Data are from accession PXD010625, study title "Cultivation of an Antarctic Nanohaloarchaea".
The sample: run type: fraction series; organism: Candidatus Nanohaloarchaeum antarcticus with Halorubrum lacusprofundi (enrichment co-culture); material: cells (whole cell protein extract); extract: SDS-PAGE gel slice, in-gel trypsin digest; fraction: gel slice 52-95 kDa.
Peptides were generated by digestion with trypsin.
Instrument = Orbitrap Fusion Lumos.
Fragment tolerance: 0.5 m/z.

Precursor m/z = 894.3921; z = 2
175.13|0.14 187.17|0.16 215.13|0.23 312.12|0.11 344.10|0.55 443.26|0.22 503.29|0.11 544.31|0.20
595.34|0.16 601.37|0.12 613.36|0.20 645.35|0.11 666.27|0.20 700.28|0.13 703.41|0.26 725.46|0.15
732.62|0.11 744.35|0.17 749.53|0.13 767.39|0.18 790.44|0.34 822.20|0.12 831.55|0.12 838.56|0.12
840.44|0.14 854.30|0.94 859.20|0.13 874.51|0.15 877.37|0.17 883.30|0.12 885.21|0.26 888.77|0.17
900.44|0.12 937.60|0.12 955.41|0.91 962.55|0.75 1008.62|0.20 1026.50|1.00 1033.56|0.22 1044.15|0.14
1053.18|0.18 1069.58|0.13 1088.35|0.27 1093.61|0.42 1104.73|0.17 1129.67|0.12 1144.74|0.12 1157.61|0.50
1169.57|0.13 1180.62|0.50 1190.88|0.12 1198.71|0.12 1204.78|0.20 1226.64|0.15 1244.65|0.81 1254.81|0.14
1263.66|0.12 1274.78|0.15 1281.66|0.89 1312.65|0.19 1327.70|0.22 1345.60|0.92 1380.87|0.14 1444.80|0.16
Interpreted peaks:
y1 +R 175.13
y6 666.27
y7 +T 767.39
y8 +S 854.30
y9 +T 955.41
y10 +A 1026.50
y11 +M 1157.61
y12 +S 1244.65
y13 +T 1345.60
y14 +V 1444.80
b2 +DV 215.13
b3 +E 344.10
b4 +V 443.26
b5 +T 544.31
b6-18 613.36
b7-18 744.35
a2 187.17
Likeliest peptide: DVEVTSMATSTGSM[+15.9949]AER (0.99)
Modified residues: oxidation on M14
Molecular formula: C69H118N20O31S2
Monoisotopic mass: 1786.7713 Da
Bonds covered: 11 of 16
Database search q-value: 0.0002
Precursor neutral mass: 1786.770 Da
Residues whose order the peaks leave open: D1-V2, G12-E16